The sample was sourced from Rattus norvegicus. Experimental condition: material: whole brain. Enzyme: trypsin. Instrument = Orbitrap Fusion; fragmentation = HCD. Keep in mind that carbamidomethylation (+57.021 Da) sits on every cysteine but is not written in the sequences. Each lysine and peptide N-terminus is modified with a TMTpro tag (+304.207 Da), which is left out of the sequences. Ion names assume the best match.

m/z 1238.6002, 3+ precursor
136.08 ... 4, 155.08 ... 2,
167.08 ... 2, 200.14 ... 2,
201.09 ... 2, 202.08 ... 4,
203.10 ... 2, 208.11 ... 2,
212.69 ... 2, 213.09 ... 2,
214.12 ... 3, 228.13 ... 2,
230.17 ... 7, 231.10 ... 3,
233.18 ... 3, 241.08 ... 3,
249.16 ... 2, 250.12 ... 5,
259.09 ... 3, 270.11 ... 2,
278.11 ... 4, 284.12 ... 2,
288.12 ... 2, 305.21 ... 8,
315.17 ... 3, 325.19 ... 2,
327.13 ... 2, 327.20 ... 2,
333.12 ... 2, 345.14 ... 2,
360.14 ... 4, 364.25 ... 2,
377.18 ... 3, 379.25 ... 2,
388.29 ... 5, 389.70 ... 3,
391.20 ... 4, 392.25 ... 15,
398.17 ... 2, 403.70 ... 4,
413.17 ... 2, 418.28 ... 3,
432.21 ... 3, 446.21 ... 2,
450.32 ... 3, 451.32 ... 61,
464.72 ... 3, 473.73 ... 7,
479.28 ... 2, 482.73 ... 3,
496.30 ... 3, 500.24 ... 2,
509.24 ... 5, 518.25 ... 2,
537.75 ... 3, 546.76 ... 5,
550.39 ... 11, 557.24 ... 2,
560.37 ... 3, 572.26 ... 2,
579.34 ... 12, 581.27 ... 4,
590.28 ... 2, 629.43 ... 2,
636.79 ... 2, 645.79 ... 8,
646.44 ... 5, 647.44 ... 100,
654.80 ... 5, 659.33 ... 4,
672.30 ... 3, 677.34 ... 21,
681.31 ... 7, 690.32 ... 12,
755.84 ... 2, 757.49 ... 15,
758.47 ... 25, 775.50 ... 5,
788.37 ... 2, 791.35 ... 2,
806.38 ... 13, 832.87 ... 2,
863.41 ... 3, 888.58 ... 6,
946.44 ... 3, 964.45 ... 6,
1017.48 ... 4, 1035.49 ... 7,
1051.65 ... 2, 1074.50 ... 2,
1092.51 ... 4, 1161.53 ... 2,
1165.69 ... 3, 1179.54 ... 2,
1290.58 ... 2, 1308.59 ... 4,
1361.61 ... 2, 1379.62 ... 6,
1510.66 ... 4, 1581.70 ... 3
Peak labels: {"451.32": "y1 +K", "550.39": "y2 +V", "647.44": "y3 +P", "775.50": "y4 +Q", "888.58": "y5 +I", "1051.65": "y6 +Y", "1165.69": "y7 +N", "392.25": "b1 +S", "479.28": "b2 +S", "629.43": "y3-H2O", "757.49": "y4-H2O", "758.47": "y4-NH3", "677.34": "b4-CH4SO", "806.38": "b5-CH4SO", "863.41": "b6-CH4SO", "964.45": "b7-CH4SO", "1035.49": "b8-CH4SO", "1092.51": "b9-CH4SO", "1179.54": "b10-CH4SO", "1308.59": "b11-CH4SO", "1379.62": "b12-CH4SO", "1510.66": "b13-CH4SO", "1581.70": "b14-CH4SO", "364.25": "a1", "200.14": "NL-CO internal", "201.09": "EA internal", "202.08": "SN internal", "203.10": "TE-CO internal", "213.09": "TE-H2O internal", "214.12": "VN internal", "228.13": "NL internal", "231.10": "TE internal", "241.08": "EE-H2O internal", "250.12": "NY-CO internal", "259.09": "EE internal", "270.11": "EGT-H2O internal", "278.11": "NY internal", "288.12": "EGT internal", "315.17": "SNL internal", "325.19": "QPV internal", "327.20": "NLV internal", "333.12": "MSN internal", "345.14": "AGSE internal", "360.14": "TEE internal", "377.18": "VNY internal", "391.20": "NYI internal", "446.21": "MSNL internal", "136.08": "Imm-Y", "305.21": "whole tag"}
Call: SSM(ox)DEGTAGSEAMATEEMSNLVNYIQPVK (less likely); SSMDEGTAGSEAM(ox)ATEEMSNLVNYIQPVK (less likely); SSMDEGTAGSEAMATEEM(ox)SNLVNYIQPVK (less likely)
The doubt is over which residue is modified.